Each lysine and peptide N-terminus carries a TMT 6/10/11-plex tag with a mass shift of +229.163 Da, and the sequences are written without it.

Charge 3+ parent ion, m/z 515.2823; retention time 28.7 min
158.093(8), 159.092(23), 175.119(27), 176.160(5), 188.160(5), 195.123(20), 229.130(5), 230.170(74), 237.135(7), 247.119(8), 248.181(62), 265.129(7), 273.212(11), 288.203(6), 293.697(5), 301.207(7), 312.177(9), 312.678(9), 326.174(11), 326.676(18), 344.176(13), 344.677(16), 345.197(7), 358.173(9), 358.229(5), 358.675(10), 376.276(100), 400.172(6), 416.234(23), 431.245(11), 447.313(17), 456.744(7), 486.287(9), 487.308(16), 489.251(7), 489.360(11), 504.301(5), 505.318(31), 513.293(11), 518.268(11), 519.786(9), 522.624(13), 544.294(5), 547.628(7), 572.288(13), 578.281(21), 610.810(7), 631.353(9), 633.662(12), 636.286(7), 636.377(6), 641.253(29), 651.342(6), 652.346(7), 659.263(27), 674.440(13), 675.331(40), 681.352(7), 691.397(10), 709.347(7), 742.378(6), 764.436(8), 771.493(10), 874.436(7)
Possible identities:
  DSGM(+15.99)HPGQLK (prob. 0.99)
Modified residues: oxidation on M4
Mass error: +1.3 ppm
Backbone bonds with an ion: 7 of 9
Protein match: Pyrroline-5-carboxylate reductase (P5cr-2, Q9VEJ3)
Taxon: Drosophila melanogaster
Neutral mass: 1542.825 Da
Order taken from the database: S2-G3, G7-Q8
Identified fragments:
158.093(8) ?, 159.092(23) ?, 175.119(27) ?, 176.160(5) ?, 188.160(5) ?, 195.123(20) ?, 229.130(5) ?, 230.170(74) whole tag, 237.135(7) ?, 247.119(8) ?, 248.181(62) ?, 265.129(7) ?, 273.212(11) ?, 288.203(6) ?, 293.697(5) ?, 301.207(7) ?, 312.177(9) ?, 312.678(9) ?, 326.174(11) ?, 326.676(18) ?, 344.176(13) ?, 344.677(16) ?, 345.197(7) b_1, 358.173(9) ?, 358.229(5) ?, 358.675(10) ?, 376.276(100) y_1, 400.172(6) ?, 416.234(23) ?, 431.245(11) ?, 447.313(17) ?, 456.744(7) ?, 486.287(9) ?, 487.308(16) ?, 489.251(7) b_3, 489.360(11) y_2, 504.301(5) ?, 505.318(31) ?, 513.293(11) ?, 518.268(11) ?, 519.786(9) y_7-NH3^2, 522.624(13) ?, 544.294(5) ?, 547.628(7) ?, 572.288(13) b_4-CH4SO, 578.281(21) ?, 610.810(7) ?, 631.353(9) ?, 633.662(12) ?, 636.286(7) b_4, 636.377(6) ?, 641.253(29) ?, 651.342(6) ?, 652.346(7) ?, 659.263(27) ?, 674.440(13) y_4, 675.331(40) ?, 681.352(7) ?, 691.397(10) ?, 709.347(7) b_5-CH4SO, 742.378(6) ?, 764.436(8) ?, 771.493(10) y_5, 874.436(7) ?

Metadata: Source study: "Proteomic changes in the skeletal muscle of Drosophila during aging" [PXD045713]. Sample origin: Drosophila melanogaster. Conditions of this sample: run type: fraction series; strain: w1118; material: thorax (skeletal muscle), male; mixed conditions: age 1 week and 8 weeks; fraction: 15. Digestion of the proteins employed trypsin. Instrument: Orbitrap Fusion (fragmentation by HCD).